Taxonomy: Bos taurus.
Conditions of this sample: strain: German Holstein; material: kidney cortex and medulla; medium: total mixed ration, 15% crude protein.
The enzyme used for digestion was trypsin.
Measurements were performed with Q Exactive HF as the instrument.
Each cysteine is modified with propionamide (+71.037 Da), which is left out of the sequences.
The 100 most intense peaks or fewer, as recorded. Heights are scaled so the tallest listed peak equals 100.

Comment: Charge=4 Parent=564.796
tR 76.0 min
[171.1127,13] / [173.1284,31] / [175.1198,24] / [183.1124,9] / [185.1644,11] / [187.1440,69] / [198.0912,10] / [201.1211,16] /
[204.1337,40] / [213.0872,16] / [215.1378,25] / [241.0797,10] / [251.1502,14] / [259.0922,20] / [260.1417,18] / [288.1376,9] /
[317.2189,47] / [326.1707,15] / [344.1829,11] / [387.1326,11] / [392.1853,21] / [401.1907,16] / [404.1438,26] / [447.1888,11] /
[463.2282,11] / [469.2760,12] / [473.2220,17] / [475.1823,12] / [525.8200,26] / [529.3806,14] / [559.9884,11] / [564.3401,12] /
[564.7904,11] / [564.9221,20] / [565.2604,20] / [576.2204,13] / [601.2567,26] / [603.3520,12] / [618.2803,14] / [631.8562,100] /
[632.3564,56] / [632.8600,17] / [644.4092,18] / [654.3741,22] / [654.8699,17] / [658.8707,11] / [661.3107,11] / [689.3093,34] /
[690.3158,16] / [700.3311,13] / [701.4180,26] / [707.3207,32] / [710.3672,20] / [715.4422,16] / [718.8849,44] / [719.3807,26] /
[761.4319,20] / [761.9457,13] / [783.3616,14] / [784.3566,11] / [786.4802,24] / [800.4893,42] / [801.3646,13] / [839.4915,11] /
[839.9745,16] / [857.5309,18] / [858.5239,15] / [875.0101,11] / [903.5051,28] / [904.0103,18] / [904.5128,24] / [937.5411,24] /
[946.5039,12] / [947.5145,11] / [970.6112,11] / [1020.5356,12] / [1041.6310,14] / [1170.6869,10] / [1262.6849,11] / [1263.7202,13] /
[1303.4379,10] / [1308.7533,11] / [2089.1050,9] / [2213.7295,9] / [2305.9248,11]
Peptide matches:
* TIEEYAICPDLHVDLGVLGK: confident
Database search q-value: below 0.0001; Protein match: Phosphoglucomutase-1 (PGM1, Q08DP0); Protein positions: 153-172; Precursor neutral mass: 2255.155 Da
Identified fragments: 171.1127: internal-LG; 187.1440: a2; 204.1337: y2; 213.0872: internal-PD; 215.1378: b2; 241.0797: internal-EE-H2O; 251.1502: internal-LH; 259.0922: internal-EE; 260.1417: internal-IC-CO; 288.1376: internal-IC; 317.2189: y3; 326.1707: b3-H2O; 344.1829: b3; 387.1326: internal-CPD; 463.2282: internal-PDLH; 469.2760: y9^2+; 473.2220: b4; 525.8200: y10^2+; 564.7904: precursor^4+; 618.2803: b5-H2O; 631.8562: y12^2+; 632.3564: y12^2+ 13C; 632.8600: y12^2+ 13C2; 689.3093: b6-H2O; 690.3158: b6-H2O 13C; 701.4180: y7; 707.3207: b6; 710.3672: y13-NH3^2+; 718.8849: y13^2+; 719.3807: y13^2+ 13C; 800.4893: y8; 937.5411: y9; 1262.6849: y12